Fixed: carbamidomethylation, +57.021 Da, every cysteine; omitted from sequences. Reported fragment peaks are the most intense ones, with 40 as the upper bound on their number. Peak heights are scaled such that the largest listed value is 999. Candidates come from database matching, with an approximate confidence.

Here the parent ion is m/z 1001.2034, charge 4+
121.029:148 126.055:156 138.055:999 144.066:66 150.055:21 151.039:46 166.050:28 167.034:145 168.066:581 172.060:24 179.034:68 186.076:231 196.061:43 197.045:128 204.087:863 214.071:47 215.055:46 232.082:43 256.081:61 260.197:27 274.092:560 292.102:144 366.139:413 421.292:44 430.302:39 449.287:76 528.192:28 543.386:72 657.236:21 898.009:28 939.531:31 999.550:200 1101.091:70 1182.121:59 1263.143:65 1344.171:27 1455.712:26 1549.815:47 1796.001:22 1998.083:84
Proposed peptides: {"VVLHPN(HexNAc4Hex5NeuAc2)YSQVDIGLIK isolated at M+2": "90%"}
Modified residues: an N-glycan of composition HexNAc4Hex5NeuAc2 on N6 | Bond coverage: 4 of 15 | Protein's organism: Homo sapiens | Measured neutral mass: 4000.784 Da (M+2 peak)
Fragment annotation:
260.197 y2
430.302 y4
543.386 y5
449.287 b4
421.292 a4
138.055 ox HexNAc fragment
144.066 ox HexNAc fragment
168.066 ox HexNAc-2H2O
186.076 ox HexNAc-H2O
204.087 ox HexNAc
274.092 ox NeuAc-H2O
292.102 ox NeuAc
366.139 ox HexHexNAc
528.192 ox Hex2HexNAc
657.236 ox HexHexNAcNeuAc
898.009 Y0²⁺
999.550 Y1²⁺
1101.091 Y2²⁺
1182.121 Y3²⁺
1263.143 Y4²⁺
1344.171 Y5²⁺
1998.083 Y1

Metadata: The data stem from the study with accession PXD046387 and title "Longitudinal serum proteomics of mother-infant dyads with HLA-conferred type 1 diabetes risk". The sample originates from Homo sapiens. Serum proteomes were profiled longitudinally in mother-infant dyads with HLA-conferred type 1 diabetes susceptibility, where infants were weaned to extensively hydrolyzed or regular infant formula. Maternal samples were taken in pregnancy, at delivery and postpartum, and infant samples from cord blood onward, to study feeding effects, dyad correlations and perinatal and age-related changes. Digest: trypsin. Note that the data were acquired on Q Exactive HF with HCD fragmentation.